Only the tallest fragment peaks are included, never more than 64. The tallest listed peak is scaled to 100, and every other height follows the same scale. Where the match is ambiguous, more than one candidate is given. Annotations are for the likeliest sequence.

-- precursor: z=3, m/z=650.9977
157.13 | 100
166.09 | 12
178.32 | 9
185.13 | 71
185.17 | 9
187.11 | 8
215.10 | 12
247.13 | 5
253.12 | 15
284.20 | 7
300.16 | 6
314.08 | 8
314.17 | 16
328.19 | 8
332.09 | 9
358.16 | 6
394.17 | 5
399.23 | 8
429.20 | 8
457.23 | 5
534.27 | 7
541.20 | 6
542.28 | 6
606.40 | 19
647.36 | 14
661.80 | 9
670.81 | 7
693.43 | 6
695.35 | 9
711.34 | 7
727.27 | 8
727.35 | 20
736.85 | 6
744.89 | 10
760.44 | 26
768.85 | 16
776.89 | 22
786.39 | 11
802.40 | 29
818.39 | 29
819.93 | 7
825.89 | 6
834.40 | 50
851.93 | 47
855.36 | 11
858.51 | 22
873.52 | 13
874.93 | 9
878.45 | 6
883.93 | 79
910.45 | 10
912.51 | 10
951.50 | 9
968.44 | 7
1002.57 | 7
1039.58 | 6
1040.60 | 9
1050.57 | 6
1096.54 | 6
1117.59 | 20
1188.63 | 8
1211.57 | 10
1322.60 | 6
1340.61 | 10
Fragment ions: y2 +DL (247.13), y3 +M(+15.99) (394.17), y4 +M(+15.99) (541.20), y6 +GE (727.27), y7 +K (855.36), y8 +L (968.44), y9 +K (1096.54), y10 +D (1211.57), y11 +E (1340.61), y11^2+ (670.81), y12^2+ +L (727.35), y13^2+ +V (776.89), y14^2+ +D (834.40), y15^2+ +V (883.93), b2 +AL (185.13), b3 +V (284.20), b4 +D (399.23), b16^2+ (910.45), y11-H2O (1322.60), y11-H2O^2+ (661.80), y12-CH4SO^2+ (695.35), y13-CH4SO^2+ (744.89), y14-CH4SO^2+ (802.40), y14-NH3^2+ (825.89), y15-CH4SO^2+ (851.93), y15-H2O^2+ (874.93), a2 (157.13), int VD-CO (187.11), int VD (215.10), int VDV (314.17), int LVD (328.19), int LED (358.16), int DVLE (457.23)
Assignment: ALVDVLEDKLKGEM(+15.99)M(+15.99)DL
Posterior probability: 0.50
Other candidates: ALVDVIEDKLKGEM(+15.99)M(+15.99)DL (0.50)
I/L variants: identical fragment masses.
Observed mass: 1949.971 Da

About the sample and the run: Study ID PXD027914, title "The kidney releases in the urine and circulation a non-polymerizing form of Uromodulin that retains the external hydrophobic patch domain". Biological source: Homo sapiens. Sample conditions: method: Orbitrap Fusion Lumos, chymotrypsin digest, EThcD. Proteins were subjected to digestion with chymotrypsin. Tandem mass spectra were obtained by HCD.